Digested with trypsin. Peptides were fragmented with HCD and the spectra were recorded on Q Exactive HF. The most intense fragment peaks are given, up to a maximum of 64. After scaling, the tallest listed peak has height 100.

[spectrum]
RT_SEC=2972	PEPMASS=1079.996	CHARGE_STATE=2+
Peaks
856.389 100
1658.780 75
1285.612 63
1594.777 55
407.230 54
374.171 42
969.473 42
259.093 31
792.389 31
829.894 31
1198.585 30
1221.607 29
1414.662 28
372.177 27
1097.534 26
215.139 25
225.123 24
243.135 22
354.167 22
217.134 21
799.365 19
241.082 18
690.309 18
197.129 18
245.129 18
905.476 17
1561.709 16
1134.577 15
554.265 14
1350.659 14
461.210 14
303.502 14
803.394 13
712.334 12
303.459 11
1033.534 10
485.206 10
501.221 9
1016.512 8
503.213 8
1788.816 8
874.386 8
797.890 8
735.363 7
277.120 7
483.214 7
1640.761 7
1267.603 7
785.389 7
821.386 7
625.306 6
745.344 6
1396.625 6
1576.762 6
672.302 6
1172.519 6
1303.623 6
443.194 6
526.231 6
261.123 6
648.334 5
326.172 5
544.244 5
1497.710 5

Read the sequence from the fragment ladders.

The precursor at m/z 1079.996 with charge 2+ has a neutral mass of 2157.977 Da.

y series, C-terminal residue first, counted from water plus a proton (19.018):
y(n) 407.230: +388.212 = an unresolved gap
y(n) 554.265: +147.035 = M(+15.99)
y(n) 625.306: +71.041 = A
y(n) 712.334: +87.028 = S
y(n) 799.365: +87.031 = S
y(n) 856.389: +57.024 = G
y(n) 969.473: +113.084 = L/I
y(n) 1097.534: +128.061 = Q
y(n) 1198.585: +101.051 = T
y(n) 1285.612: +87.027 = S
y(n) 1414.662: +129.050 = E
y(n) 1658.780: +244.118 = a gap consistent with F + P, or L/I + M
Gap from the last y ion to MH+: 500.20 = an unresolved gap

Here is the b series, read from the N-terminus and starting from a proton (1.007):
b2 243.135: +242.128 = a gap consistent with E + L/I, or K + N
b3 372.177: +129.042 = E
b4 501.221: +129.044 = E
b6 745.344: +244.123 = a gap consistent with F + P, or L/I + M
b7 874.386: +129.042 = E

The steps fix {242.128}EE{244.123}ESTQLGSSAM(ox){388.212}, where a mass stands for residues that they leave open. Any L could be I.

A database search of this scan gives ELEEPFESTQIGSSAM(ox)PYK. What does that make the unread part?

EL accounts for the 242.128 gap (calc. 242.127).
PF accounts for the 244.123 gap (calc. 244.121).
PYK accounts for the 388.212 gap (calc. 388.211).
Calculated mass 2157.978 Da; observed 2157.977 Da.

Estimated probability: 0.99
Annotation: a2 = 215.139, int. PF-CO = 217.134, b2-H2O = 225.123, int. EE-H2O = 241.082, b2 = 243.135, int. PF = 245.129, int. EE = 259.093, int. PY = 261.123, int. FE = 277.120, b3-H2O = 354.167, b3 = 372.177, int. EPF = 374.171, y3 = 407.230, b4-H2O = 483.214, b4 = 501.221, int. EEPF = 503.213, y4 = 554.265, y5 = 625.306, y6-CH4SO = 648.334, int. PFESTQ = 690.309, y6 = 712.334, b6 = 745.344, y8-CH4SO = 792.389, y15-CH4SO^2 = 797.890, y7 = 799.365, y15-NH3^2 = 821.386, y15^2 = 829.894, y8 = 856.389, b7 = 874.386, y9-CH4SO = 905.476, y9 = 969.473, y10-CH4SO = 1033.534, y10 = 1097.534, y11-CH4SO = 1134.577, b10-H2O = 1172.519, y11 = 1198.585, y12-CH4SO = 1221.607, y12-H2O = 1267.603, y12 = 1285.612, y13-CH4SO = 1350.659, y13 = 1414.662, y15-CH4SO = 1594.777, y15-H2O = 1640.761, y15 = 1658.780